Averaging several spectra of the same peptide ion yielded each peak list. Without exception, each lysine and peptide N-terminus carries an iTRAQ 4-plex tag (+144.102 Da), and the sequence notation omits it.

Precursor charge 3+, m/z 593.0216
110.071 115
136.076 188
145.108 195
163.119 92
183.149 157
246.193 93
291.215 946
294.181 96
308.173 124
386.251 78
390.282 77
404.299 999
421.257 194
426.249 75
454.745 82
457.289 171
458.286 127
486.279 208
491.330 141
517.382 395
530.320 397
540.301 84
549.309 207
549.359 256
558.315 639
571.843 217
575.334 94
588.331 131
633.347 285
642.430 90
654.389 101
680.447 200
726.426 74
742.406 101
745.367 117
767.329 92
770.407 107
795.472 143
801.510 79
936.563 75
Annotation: 291.22 (y1 +K), 404.30 (y2 +I), 517.38 (y3 +I), 680.45 (y4 +Y), 795.47 (y5 +D), 308.17 (b1 +Y), 421.26 (b2 +I), 558.32 (b3 +H), 549.31 (b8²⁺), 540.30 (b3-H2O), 426.25 (b6-H2O²⁺), 530.32 (a3), 110.07 (imm(H)), 136.08 (imm(Y)), 145.11 (cleaved tag)
Best match: YIHPLTIDYIIK, almost certain
PTMs: only the fixed ones
Order not shown by the fragments: P4-I7

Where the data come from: The sample under study is from Plasmodium falciparum. Acquired with HCD fragmentation.